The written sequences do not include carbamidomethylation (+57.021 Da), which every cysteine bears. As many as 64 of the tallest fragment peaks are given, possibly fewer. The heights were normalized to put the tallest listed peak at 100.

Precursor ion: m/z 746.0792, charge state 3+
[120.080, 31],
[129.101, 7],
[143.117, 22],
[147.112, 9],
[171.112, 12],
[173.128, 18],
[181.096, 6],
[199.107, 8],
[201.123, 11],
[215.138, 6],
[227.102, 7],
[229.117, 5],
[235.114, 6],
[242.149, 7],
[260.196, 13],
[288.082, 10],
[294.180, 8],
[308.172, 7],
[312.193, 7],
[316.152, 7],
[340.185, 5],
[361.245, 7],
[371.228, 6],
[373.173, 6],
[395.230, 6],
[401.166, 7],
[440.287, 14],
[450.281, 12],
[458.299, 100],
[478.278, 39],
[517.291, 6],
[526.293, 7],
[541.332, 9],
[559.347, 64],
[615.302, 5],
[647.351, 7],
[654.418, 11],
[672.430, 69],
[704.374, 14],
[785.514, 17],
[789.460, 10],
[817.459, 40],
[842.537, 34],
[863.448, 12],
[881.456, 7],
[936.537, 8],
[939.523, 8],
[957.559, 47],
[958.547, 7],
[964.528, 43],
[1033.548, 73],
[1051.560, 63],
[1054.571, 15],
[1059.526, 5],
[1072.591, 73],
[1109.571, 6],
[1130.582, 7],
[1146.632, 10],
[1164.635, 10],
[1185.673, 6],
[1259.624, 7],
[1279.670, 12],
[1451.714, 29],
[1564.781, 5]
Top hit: GIAVHPELFSIDN(deam)GLLTPTLK, 99%
Modified residues: deamidation on N13
Error: +0.3 ppm
Bond coverage: 17 of 20
Protein match: Long-chain-fatty-acid--CoA ligase 1 (Acsl1, P41216)
Residues: 656-676
Organism: Mus musculus
Neutral mass: 2235.216 Da
Stretches of unproven order: G1-I2, V4-H5, P6-E7
Identified fragments:
| m/z | ion |
|---|---|
| 120.08 | immonium F |
| 129.10 | y1-H2O |
| 143.12 | a2 |
| 147.11 | y1 |
| 171.11 | b2 |
| 173.13 | int(SI-CO) |
| 181.10 | int(TP-H2O) |
| 199.11 | int(TP) |
| 201.12 | int(SI) |
| 215.14 | int(LT) |
| 227.10 | int(PE) |
| 229.12 | int(ID) |
| 242.15 | b3 |
| 260.20 | y2 |
| 288.08 | int(DN(deam)G) |
| 294.18 | int(LTP-H2O) |
| 308.17 | int(AVH) |
| 312.19 | int(LTP) |
| 316.15 | int(SID) |
| 340.19 | int(PEL) |
| 361.25 | y3 |
| 401.17 | int(IDN(deam)G) |
| 440.29 | y4-H2O |
| 450.28 | a5 |
| 458.30 | y4 |
| 478.28 | b5 |
| 541.33 | y5-H2O |
| 559.35 | y5 |
| 654.42 | y6-H2O |
| 672.43 | y6 |
| 704.37 | b7 |
| 785.51 | y7 |
| 789.46 | a8 |
| 817.46 | b8 |
| 842.54 | y8 |
| 881.46 | b17-NH3++ |
| 936.54 | a9 |
| 957.56 | y9 |
| 964.53 | b9 |
| 1051.56 | b10 |
| 1054.57 | y10-H2O |
| 1072.59 | y10 |
| 1146.63 | b11-H2O |
| 1164.64 | b11 |
| 1185.67 | y11 |
| 1279.67 | b12 |
| 1451.71 | b14 |

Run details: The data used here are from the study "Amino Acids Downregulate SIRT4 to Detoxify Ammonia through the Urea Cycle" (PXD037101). The material is from Mus musculus. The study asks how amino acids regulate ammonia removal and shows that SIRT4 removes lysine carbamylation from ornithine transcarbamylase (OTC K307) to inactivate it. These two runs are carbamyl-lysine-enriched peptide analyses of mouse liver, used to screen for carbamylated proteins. Recorded for this sample: material: liver; extract: carbamyl-lysine peptide immunoenrichment. Proteins were cut into peptides with trypsin. Spectra were acquired by HCD fragmentation; the instrument was Orbitrap Fusion Lumos.